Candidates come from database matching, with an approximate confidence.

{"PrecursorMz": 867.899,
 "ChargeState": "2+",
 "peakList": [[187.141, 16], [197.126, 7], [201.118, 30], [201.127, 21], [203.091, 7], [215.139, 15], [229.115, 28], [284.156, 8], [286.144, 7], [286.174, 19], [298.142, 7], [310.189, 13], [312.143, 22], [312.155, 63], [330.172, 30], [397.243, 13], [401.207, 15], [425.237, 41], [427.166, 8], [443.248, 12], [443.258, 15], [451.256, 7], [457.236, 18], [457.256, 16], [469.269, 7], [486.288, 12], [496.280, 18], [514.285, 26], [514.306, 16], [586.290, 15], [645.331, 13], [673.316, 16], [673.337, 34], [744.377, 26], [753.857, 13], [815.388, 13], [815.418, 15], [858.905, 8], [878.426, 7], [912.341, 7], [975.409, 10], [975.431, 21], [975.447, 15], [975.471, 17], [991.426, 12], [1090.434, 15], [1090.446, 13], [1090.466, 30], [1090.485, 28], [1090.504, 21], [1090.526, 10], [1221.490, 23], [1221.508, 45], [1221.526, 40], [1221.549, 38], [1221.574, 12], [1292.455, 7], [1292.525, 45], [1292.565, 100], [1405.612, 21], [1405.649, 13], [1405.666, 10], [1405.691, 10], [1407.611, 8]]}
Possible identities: {"DITLAMDC(cam)AASEFYK": "99%"}
Mods: carbamidomethylation on C8
Elemental formula: C75H115N17O26S2
Explained intensity: 39%
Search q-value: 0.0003
Protein: Enolase (eno, P0A6Q1)
Species: Escherichia coli
Neutral mass: 1733.783 Da
Stretches of unproven order: D1-I2, F13-K15
Assignments:
b3-H2O: 312.155
y11: 1292.525
b4-H2O: 425.237
b3: 330.172
b2: 229.115
b5: 514.285
y10: 1221.490
a2: 201.127
y8: 975.431
y12: 1405.612
int TLA: 286.174
y3: 457.236
b5-H2O: 496.280
y5: 673.316
y4: 586.290
b6: 645.331
y7: 815.388
y9: 1090.446
b9: 991.426
b4: 443.248
a5: 486.288
b13-H2O: 1407.611

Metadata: The sample was prepared from Escherichia coli. Sample details: extract: phosphopeptide enrichment. Proteolysis: trypsin. Data were collected on TripleTOF 5600.